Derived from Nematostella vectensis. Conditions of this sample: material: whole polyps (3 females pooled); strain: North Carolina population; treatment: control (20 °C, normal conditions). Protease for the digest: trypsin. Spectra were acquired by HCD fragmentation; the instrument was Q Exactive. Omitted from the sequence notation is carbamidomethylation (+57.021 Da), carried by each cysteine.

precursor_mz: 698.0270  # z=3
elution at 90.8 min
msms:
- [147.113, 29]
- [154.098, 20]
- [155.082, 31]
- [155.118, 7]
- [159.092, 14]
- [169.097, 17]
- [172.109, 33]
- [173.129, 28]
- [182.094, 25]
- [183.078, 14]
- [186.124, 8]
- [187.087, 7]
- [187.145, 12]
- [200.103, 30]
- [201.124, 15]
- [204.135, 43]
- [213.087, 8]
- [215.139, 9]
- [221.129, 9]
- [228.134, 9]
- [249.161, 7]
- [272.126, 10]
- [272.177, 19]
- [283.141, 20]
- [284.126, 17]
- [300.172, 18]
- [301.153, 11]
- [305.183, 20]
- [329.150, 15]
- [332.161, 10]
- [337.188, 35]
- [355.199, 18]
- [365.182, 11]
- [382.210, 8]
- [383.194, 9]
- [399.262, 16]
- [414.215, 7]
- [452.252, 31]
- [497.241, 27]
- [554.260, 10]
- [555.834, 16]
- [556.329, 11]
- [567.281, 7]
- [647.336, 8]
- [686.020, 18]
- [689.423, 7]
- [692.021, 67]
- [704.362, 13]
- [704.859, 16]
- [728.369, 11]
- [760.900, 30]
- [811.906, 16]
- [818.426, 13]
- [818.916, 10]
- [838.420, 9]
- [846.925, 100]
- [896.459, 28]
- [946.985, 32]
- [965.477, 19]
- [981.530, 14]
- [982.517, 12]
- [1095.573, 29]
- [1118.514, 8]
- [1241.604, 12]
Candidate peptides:
- QATVGDINTARPGMLDFTGK, 0.99
Theoretical neutral mass: 2091.0419 Da | Matched intensity: 62% | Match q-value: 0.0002 | Protein match: ACB domain-containing protein (NEMVEDRAFT_v1g81002, A7RG39) | Location: 29-48 | Organism: Nematostella vectensis | Neutral mass: 2091.059 Da | Stretches of unproven order: Q1-A2, G5-D6, T9-R11, P12-L15
Peak assignments: 147.11 y1 | 155.08 int. PG | 172.11 a2 | 173.13 int. TV-28 | 182.09 b2-18 | 183.08 b2-17 | 186.12 y2-18 | 200.10 b2 | 201.12 int. TV | 204.14 y2 | 228.13 int. IN | 272.13 int. VGD | 283.14 b3-18 | 284.13 b3-17 | 301.15 b3 | 305.18 y3 | 382.21 b4-18 | 383.19 b4-17 | 452.25 y4 | 554.26 b6-18 | 567.28 y5 | 647.34 y12^2 | 692.02 precursor-18^3 | 704.36 y13^2 | 704.86 y13^2+i | 760.90 y14^2 | 811.91 b16-18^2 | 838.42 y16-17^2 | 846.93 y16^2 | 896.46 y17^2 | 946.99 y18^2 | 965.48 y9